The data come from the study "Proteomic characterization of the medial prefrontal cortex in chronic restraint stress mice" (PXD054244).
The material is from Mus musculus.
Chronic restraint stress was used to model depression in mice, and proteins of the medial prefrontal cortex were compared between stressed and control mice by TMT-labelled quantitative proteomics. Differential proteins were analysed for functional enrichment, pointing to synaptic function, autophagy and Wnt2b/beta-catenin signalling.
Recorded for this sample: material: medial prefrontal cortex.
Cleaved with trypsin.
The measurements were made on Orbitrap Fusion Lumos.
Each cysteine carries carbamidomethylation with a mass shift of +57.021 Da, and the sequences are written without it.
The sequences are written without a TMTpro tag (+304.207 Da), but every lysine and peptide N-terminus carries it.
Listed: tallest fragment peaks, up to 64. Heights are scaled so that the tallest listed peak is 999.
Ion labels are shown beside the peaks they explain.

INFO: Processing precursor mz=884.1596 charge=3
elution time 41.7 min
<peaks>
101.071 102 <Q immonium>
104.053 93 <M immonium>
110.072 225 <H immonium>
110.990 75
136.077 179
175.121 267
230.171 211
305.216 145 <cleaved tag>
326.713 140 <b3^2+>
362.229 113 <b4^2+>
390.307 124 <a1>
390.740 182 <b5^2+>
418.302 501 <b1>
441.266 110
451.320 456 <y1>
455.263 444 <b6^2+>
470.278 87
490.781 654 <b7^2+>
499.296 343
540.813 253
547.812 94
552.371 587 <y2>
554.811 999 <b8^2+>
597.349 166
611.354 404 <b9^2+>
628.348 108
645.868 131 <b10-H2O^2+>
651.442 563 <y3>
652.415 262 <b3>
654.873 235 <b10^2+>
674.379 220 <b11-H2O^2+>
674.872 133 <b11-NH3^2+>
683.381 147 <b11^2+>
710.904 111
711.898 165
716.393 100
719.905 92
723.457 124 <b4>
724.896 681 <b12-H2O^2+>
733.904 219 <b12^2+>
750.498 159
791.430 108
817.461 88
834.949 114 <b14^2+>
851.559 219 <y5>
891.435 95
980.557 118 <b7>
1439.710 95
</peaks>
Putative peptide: LPHAGEAQLSGTMAMTVVTK, 99%
Theoretical neutral mass: 2649.4479 Da
Precursor error: +3.4 ppm
Intensity explained: 74%
Cleavages seen: 16 of 19
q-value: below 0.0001
Measured neutral mass: 2649.457 Da
Residues whose order the peaks leave open: P2-H3, M13-A14, T16-V17